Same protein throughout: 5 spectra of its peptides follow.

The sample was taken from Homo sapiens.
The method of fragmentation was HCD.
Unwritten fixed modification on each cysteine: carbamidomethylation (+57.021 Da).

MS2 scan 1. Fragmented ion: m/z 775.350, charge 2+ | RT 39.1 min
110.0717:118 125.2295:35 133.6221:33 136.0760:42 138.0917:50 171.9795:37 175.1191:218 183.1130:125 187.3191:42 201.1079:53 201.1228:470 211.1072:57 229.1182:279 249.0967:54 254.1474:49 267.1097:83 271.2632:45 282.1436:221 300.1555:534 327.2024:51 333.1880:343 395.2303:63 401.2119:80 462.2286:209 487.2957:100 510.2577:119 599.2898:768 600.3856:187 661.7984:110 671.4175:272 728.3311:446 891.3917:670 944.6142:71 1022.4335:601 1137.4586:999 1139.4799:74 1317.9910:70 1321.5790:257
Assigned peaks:
y1 +R: 175.1191
y3 +TG: 333.1880
y4 +E: 462.2286
y5 +H: 599.2898
y6 +E: 728.3311
y7 +Y: 891.3917
y8 +M: 1022.4335
y9 +D: 1137.4586
y11 +AL: 1321.5790
b2 +EV: 229.1182
b3 +A: 300.1555
b2-H2O: 211.1072
b3-H2O: 282.1436
b4-H2O: 395.2303
b5-H2O: 510.2577
a2: 201.1228
internal EH-H2O: 249.0967
internal EH: 267.1097
immonium H: 110.0717
immonium Y: 136.0760
Putative peptide: EVALDMYEHETGR 0.99

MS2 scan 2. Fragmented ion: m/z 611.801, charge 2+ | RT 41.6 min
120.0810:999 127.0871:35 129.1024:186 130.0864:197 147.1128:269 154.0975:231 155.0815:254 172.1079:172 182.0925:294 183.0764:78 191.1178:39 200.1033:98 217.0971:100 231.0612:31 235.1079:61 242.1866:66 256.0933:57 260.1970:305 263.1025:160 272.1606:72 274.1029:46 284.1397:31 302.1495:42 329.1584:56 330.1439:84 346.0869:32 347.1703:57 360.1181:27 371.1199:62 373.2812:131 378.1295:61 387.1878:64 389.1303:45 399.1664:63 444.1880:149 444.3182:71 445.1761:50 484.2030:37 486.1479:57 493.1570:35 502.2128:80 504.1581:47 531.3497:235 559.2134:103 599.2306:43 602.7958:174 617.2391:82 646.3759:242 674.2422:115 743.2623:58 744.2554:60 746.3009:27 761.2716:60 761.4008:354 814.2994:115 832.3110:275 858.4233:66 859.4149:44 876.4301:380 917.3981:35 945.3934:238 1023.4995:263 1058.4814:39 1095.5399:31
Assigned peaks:
y1 +K: 147.1128
y2 +L: 260.1970
y3 +L: 373.2812
y4 +A: 444.3182
y5 +S: 531.3497
y6 +D: 646.3759
y7 +D: 761.4008
y8 +D: 876.4301
y9 +F: 1023.4995
b2 +QA: 200.1033
b3 +F: 347.1703
y1-H2O: 129.1024
y1-NH3: 130.0864
y2-H2O: 242.1866
y8-H2O: 858.4233
b2-H2O: 182.0925
b2-NH3: 183.0764
b3-H2O: 329.1584
b3-NH3: 330.1439
b4-H2O: 444.1880
b4-NH3: 445.1761
b5-H2O: 559.2134
b6-H2O: 674.2422
b7-H2O: 761.2716
b8-H2O: 832.3110
b9-H2O: 945.3934
b10-H2O: 1058.4814
a2: 172.1079
parent-H2O++: 602.7958
internal DD: 231.0612
internal FD-CO: 235.1079
internal DSA-H2O: 256.0933
internal FD: 263.1025
internal SAL: 272.1606
internal DSA: 274.1029
internal DDD: 346.0869
internal FDD: 378.1295
internal DSAL: 387.1878
internal DDSA: 389.1303
internal FDDD: 493.1570
immonium F: 120.0810
Putative peptide: QAFDDDSALLK 0.99

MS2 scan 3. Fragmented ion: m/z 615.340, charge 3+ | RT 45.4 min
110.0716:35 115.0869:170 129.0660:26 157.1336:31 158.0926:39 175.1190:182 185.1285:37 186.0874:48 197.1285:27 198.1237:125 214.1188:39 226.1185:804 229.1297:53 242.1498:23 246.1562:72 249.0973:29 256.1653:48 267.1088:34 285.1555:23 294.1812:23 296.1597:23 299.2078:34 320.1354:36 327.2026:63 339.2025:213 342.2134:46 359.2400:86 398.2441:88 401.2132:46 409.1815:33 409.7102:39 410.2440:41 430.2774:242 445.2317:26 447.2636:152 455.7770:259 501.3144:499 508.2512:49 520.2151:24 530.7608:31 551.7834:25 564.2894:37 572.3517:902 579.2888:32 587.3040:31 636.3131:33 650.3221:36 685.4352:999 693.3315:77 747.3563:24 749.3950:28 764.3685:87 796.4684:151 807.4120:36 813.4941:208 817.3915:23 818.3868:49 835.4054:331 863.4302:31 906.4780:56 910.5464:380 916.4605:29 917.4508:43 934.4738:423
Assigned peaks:
y1 +R: 175.1190
y2 +A: 246.1562
y3 +L: 359.2400
y4 +A: 430.2774
y5 +A: 501.3144
y6 +A: 572.3517
y7 +L: 685.4352
y8 +Q: 813.4941
y9 +P: 910.5464
y9++: 455.7770
b2 +GQ: 186.0874
b5 +LQH: 564.2894
b6 +E: 693.3315
b7 +A: 764.3685
b8 +A: 835.4054
b9 +V: 934.4738
y2-NH3: 229.1297
y3-NH3: 342.2134
y8-NH3: 796.4684
y9-NH3++: 447.2636
b8-H2O: 817.3915
b8-NH3: 818.3868
b9-H2O: 916.4605
b9-NH3: 917.4508
a2: 158.0926
a8: 807.4120
a9: 906.4780
internal LA-CO: 157.1336
internal LA: 185.1285
internal VP: 197.1285
internal PQ-CO: 198.1237
internal AAA: 214.1188
internal PQ: 226.1185
internal QL: 242.1498
internal HE-H2O: 249.0973
internal LAA: 256.1653
internal HE: 267.1088
internal LAAA: 327.2026
internal PQL: 339.2025
internal HEAA: 409.1815
internal LQHE: 508.2512
immonium H: 110.0716
Putative peptide: GQLQHEAAVPQLAAALAR 0.90

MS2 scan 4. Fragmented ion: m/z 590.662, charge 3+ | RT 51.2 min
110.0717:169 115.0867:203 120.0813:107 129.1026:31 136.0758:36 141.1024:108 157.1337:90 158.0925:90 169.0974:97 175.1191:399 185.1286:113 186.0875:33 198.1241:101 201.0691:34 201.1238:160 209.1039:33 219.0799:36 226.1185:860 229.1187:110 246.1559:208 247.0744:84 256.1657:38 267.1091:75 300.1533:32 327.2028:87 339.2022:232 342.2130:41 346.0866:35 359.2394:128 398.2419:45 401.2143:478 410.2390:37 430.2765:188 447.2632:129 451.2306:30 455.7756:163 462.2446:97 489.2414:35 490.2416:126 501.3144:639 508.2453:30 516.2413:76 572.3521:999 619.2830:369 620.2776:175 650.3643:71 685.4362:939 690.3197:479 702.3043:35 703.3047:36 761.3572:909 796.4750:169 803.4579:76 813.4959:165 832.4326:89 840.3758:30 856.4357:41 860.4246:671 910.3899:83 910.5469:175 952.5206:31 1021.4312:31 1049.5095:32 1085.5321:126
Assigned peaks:
y1 +R: 175.1191
y2 +A: 246.1559
y3 +L: 359.2394
y4 +A: 430.2765
y5 +A: 501.3144
y6 +A: 572.3521
y7 +L: 685.4362
y8 +Q: 813.4959
y9 +P: 910.5469
y9++: 455.7756
b4: 490.2416
b5 +E: 619.2830
b6 +A: 690.3197
b7 +A: 761.3572
b8 +V: 860.4246
b10 +PQ: 1085.5321
y1-NH3: 158.0925
y3-NH3: 342.2130
y9-NH3++: 447.2632
a4: 462.2446
a8: 832.4326
internal LA-CO: 157.1337
internal LA: 185.1286
internal PQ-CO: 198.1241
internal PQ: 226.1185
internal LAA: 256.1657
internal HE: 267.1091
internal LAAA: 327.2028
internal PQL: 339.2022
internal PQLA: 410.2390
immonium H: 110.0717
Putative peptide: [Gln->pyro-Glu]-QLQHEAAVPQLAAALAR 0.99

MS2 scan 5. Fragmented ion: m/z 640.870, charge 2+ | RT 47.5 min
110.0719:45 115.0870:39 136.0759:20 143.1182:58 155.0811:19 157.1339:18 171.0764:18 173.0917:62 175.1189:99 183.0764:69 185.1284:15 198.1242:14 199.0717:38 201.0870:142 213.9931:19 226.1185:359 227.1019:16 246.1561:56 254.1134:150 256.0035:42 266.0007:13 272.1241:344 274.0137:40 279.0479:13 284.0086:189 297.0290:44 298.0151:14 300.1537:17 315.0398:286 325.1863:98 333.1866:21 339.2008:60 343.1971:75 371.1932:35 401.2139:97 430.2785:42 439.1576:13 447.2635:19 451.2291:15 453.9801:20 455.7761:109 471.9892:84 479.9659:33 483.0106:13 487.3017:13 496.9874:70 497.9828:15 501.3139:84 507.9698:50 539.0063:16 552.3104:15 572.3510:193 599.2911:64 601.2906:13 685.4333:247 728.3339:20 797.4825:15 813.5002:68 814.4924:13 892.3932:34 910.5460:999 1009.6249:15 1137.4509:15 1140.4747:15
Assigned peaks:
y1 +R: 175.1189
y2 +A: 246.1561
y4 +AL: 430.2785
y5 +A: 501.3139
y6 +A: 572.3510
y7 +L: 685.4333
y8 +Q: 813.5002
y9 +P: 910.5460
y9++: 455.7761
b2 +EA: 201.0870
b3 +A: 272.1241
b4 +V: 371.1932
y9-NH3++: 447.2635
b2-H2O: 183.0764
b3-H2O: 254.1134
a2: 173.0917
a4: 343.1971
internal LA-CO: 157.1339
internal LA: 185.1284
internal PQ-CO: 198.1242
internal PQ: 226.1185
internal VPQ: 325.1863
internal PQL: 339.2008
internal PQLAAA: 552.3104
Putative peptide: EAAVPQLAAALAR 0.99

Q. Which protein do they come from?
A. Deoxyhypusine hydroxylase (DOHH, Q9BU89).

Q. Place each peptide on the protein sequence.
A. QAFDDDSALLK (45-55), GQLQHEAAVPQLAAALAR (214-231), QLQHEAAVPQLAAALAR (215-231), EAAVPQLAAALAR (219-231), EVALDMYEHETGR (274-286).

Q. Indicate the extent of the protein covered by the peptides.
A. Of 302 residues, they cover 42 (14%).